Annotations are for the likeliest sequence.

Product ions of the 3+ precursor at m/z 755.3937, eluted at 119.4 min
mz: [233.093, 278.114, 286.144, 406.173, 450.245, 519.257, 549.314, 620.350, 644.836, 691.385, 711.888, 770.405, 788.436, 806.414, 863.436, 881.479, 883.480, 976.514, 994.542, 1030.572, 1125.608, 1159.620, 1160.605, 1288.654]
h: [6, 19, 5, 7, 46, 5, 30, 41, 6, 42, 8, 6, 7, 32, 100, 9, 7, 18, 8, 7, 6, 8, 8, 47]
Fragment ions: 450.245 y4; 549.314 y5 +V; 620.350 y6 +A; 691.385 y7 +A; 806.414 y8 +D; 863.436 y9 +G; 976.514 y10 +L; 278.114 b2 +YN; 406.173 b3 +Q; 519.257 b4 +L; 788.436 b6 +LR; 1030.572 b8 +IE; 1159.620 b9 +E; 1288.654 b10 +E; 644.836 b10++
Assignment: YNQLLRIEEELGDAAVFAGR (confidence 0.99)
Calculated mass: 2263.1597 Da
Precursor error: -0.2 ppm
Intensity explained: 87%
Backbone bonds with an ion: 13 of 19
Source protein: Phosphopyruvate hydratase (eno, A0ACD4B373)
Residues: 399-418
Precursor neutral mass: 2263.159 Da
Order not shown by the fragments: Y1-N2, L5-R6, I7-E8, F17-R20

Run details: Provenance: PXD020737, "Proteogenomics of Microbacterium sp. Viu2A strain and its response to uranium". Species: Microbacterium sp. The sample: strain: Viu2A. Digestion protease: trypsin. MS instrument: Q Exactive HF.